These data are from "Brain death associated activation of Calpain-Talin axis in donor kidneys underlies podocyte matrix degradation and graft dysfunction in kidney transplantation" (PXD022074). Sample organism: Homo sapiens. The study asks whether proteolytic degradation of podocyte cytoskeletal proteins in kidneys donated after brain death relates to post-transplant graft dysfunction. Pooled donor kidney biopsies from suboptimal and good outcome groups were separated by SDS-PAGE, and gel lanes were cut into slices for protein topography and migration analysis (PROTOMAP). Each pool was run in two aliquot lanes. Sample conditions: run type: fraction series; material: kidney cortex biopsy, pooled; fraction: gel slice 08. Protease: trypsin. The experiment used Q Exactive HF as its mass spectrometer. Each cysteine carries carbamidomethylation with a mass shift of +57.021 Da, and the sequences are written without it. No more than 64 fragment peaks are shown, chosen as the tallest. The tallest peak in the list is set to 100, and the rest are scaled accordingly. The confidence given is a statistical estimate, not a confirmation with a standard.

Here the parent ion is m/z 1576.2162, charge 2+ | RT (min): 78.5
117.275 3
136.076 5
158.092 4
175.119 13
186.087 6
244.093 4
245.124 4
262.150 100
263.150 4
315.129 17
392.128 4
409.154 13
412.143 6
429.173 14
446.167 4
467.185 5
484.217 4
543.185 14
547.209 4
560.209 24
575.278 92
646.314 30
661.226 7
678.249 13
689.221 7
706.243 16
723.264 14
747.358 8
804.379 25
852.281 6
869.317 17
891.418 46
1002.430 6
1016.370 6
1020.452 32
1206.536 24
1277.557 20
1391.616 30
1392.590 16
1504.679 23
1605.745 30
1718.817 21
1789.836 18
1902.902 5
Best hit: NAENMYYFSELALTLNAWESGTAPTDSR (99%)
Formula: C138H203N35O48S
Monoisotopic mass: 3150.4240 Da
Precursor mass error: -2.0 ppm
Explained intensity: 87%
Bond coverage: 19 of 27
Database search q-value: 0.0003
Protein's organism: Homo sapiens
Observed mass: 3150.418 Da
Stretches of unproven order: N1-A2, Y7-A12, P24-D26
Peak assignments:
y1	175.12
y2	262.15
y5	575.28
y6	646.31
y7	747.36
y8	804.38
y9	891.42
y10	1020.45
y11	1206.54
y12	1277.56
y13	1391.62
y14	1504.68
y15	1605.75
y16	1718.82
b2	186.09
b3	315.13
b4	429.17
b5	560.21
b6	723.26
y2-NH3	245.12
y10-H2O	1002.43
b4-NH3	412.14
b5-NH3	543.19
b6-NH3	706.24
b7-NH3	869.32
b8-NH3	1016.37
a2	158.09
int(EN)	244.09
int(NMY)	409.15
int(AENM)	446.17
immonium Y	136.08